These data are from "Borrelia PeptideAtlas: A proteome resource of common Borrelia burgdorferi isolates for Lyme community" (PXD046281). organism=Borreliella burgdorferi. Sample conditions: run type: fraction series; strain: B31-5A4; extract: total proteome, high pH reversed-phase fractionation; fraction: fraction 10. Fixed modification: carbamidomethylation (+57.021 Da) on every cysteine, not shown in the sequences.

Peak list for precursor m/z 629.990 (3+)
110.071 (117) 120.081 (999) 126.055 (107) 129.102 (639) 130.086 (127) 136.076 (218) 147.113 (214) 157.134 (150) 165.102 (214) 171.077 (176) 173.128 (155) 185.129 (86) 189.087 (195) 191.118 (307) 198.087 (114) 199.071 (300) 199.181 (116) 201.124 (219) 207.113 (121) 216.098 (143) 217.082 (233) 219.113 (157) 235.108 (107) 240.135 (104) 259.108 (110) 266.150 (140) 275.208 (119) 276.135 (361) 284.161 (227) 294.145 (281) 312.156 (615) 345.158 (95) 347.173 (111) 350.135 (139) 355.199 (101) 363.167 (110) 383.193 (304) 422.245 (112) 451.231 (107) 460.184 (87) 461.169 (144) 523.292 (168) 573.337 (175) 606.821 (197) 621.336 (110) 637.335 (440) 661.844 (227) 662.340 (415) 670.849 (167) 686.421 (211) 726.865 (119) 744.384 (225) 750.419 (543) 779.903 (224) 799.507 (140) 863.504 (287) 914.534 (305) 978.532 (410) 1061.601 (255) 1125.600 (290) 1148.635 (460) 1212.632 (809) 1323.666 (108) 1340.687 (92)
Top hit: ESIAFQSFDILNTM[Oxidation]KK
Match confidence: 0.99
Close rivals: n/a
Chemical formula: C84H134N20O27S; Backbone bonds with an ion: 14 of 15
Interpreted peaks:
F immonium	120.08
y(1)-H2O	129.10
y(1)-NH3	130.09
y(1)	147.11
int(IA-CO)	157.13
int(SI-CO)	173.13
int(IA)	185.13
a(2)	189.09
int(AF-CO)	191.12
int(QS-H2O)	198.09
b(2)-H2O	199.07
int(SI)	201.12
int(SF-CO)	207.11
int(QS)	216.10
b(2)	217.08
int(AF)	219.11
int(SF)	235.11
y(2)	275.21
int(FQ)	276.14
b(3)-H2O	312.16
int(FQS-H2O)	345.16
int(AFQ)	347.17
int(SFD)	350.14
int(FQS)	363.17
b(4)-H2O	383.19
y(3)	422.25
y(4)	523.29
y(5)-CH4SO	573.34
y(10)²⁺	606.82
y(5)	637.34
y(11)-H2O²⁺	661.84
y(11)-NH3²⁺	662.34
y(11)²⁺	670.85
y(6)-CH4SO	686.42
y(12)²⁺	744.38
y(6)	750.42
y(13)²⁺	779.90
y(7)-CH4SO	799.51
y(7)	863.50
y(8)-CH4SO	914.53
y(8)	978.53
y(9)-CH4SO	1061.60
y(9)	1125.60
y(10)-CH4SO	1148.64
y(10)	1212.63
y(11)-NH3	1323.67
y(11)	1340.69